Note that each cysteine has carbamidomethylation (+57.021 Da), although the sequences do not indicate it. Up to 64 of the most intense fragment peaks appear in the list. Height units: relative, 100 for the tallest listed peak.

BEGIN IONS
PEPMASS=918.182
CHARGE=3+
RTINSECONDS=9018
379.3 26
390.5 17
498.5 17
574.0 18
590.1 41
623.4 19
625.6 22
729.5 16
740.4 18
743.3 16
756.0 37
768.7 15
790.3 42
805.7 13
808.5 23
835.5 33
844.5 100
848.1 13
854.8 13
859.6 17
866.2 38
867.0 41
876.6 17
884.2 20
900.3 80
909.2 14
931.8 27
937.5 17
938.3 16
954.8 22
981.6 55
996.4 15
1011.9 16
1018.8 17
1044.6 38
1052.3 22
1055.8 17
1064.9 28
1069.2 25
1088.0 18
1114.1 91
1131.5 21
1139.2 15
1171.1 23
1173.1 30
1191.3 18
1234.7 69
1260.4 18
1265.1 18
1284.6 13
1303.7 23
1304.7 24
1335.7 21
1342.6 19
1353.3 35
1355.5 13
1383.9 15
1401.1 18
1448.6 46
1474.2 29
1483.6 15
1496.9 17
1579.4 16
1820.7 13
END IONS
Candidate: (carb)-IQQLVQDIASLTLLEISDLNELLK
Confidence: medium
Lower-ranked matches: -
Marked peaks:
| m/z | ion |
|---|---|
| 625.6 | b5 |
| 729.5 | y6 |
| 790.3 | b14(2+) |
| 844.5 | y7 |
| 854.8 | b15(2+) |
| 981.6 | b8 |
| 1044.6 | y9 |
| 1055.8 | y19-H2O(2+) |
| 1064.9 | y19(2+) |
| 1069.2 | b19(2+) |
| 1114.1 | y20(2+) |
| 1171.1 | y21(2+) |
| 1234.7 | y22(2+) |
| 1303.7 | b23(2+) |
| 1335.7 | b12-H2O |

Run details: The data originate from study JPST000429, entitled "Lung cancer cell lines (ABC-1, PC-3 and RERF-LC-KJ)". The analysed material came from Homo sapiens. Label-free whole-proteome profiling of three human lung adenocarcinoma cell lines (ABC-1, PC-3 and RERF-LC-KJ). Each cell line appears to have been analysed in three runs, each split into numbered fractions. The sample: strain: PC-3; material: cells; health: lung adenocarcinoma. Enzymatic digestion was performed using trypsin. Fragmentation by CID; spectra measured on LTQ Orbitrap. Fragment tolerance: 0.5 m/z.